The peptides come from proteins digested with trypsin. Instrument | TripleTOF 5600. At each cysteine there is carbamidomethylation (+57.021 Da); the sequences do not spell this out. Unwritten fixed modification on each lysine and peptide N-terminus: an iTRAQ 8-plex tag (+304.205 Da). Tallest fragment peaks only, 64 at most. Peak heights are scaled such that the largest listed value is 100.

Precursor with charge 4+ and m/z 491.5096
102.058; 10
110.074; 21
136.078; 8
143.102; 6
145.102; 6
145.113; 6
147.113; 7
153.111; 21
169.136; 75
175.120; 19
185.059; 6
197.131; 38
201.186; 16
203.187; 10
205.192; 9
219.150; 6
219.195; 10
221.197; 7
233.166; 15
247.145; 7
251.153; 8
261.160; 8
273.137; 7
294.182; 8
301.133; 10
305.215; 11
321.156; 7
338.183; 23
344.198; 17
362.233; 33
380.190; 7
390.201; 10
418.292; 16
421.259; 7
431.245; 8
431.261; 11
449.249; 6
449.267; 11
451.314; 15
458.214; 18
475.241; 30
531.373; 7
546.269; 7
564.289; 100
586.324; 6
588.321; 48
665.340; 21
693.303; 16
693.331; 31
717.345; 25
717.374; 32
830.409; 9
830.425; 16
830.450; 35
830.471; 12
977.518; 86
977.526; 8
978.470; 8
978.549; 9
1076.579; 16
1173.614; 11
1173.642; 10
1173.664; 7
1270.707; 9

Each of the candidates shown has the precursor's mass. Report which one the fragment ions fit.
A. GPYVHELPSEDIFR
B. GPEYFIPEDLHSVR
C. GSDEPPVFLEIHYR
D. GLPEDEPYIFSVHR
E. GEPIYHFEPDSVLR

It is C, GSDEPPVFLEIHYR. Count of matched b and y ions: 2 for A, 3 for B, 14 for C, 2 for D and 3 for E.

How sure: 0.99
Annotation: imm(H) (110.074), imm(Y) (136.078), y1 (175.120), int. VF-CO (219.150), int. FL-CO (233.166), int. VF (247.145), int. FL (261.160), int. PPV (294.182), intact tag (305.215), y2-NH3 (321.156), y2 (338.183), int. PVF (344.198), b1 (362.233), int. EIH (380.190), int. FLE (390.201), b2-H2O (431.261), b2 (449.267), y3-NH3 (458.214), y3 (475.241), b3 (564.289), int. PVFLE (586.324), y4 (588.321), a4 (665.340), b4 (693.331), y5 (717.374), y6 (830.450), y7 (977.518), y8 (1076.579), y9 (1173.642), y10 (1270.707)